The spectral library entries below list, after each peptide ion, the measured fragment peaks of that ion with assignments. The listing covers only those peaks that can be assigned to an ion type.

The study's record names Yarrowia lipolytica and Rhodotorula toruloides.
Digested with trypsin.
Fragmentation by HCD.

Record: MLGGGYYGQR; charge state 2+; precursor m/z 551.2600
136.074	2	Imm-Y
175.118	2	y1
217.136	55	a2
245.131	10	b2
302.152	2	b3
360.198	4	y3
485.739	3	y9^2
523.261	7	y4
542.257	1	p-18^2
686.324	3	y5
743.346	5	y6
800.367	10	y7
840.363	2	y8-17
857.388	100	y8
970.473	14	y9
How sure: 99%